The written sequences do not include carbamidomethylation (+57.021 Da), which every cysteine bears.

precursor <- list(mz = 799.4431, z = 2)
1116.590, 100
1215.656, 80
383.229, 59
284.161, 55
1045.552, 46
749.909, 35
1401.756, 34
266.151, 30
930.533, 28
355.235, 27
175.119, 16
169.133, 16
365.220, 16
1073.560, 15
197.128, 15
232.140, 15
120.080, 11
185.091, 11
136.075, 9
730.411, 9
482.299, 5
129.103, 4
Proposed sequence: VPSVVADSLEAIIER (almost certain)
PTMs: none; Theoretical neutral mass: 1596.8723 Da; Error: -0.4 ppm; Matched intensity: 91%; Source protein: UDP-N-acetylmuramate--L-alanyl-gamma-D-glutamyl-meso-2,6-diaminoheptandioate ligase (mpl, Q88QE7); Location: 404-418; Neutral mass: 1596.872 Da; Residues the ladder does not order: S8-L9, E10-E14
Identified fragments:
ion	m/z
a2	169.133
y1	175.119
int PS	185.091
b2	197.128
b3-18	266.151
b3	284.161
a4	355.235
b4-18	365.220
b4	383.229
b5	482.299
y6	730.411
y14^2+	749.909
y8	930.533
y9	1045.552
y10	1116.590
y11	1215.656
y13	1401.756

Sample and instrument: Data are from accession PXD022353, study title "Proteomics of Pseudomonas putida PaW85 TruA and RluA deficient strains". Organism: Pseudomonas putida KT2440. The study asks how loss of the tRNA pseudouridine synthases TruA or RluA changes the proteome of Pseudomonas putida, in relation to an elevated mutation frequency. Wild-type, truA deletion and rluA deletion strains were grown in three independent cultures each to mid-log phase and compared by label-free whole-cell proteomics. The sample: strain: PaW85 (KT2440 isogenic); material: whole cells; genotype: wild type; medium: M9 glucose + casamino acids; time: mid-log phase. Proteolysis was carried out with trypsin. Spectra were acquired on LTQ Orbitrap XL.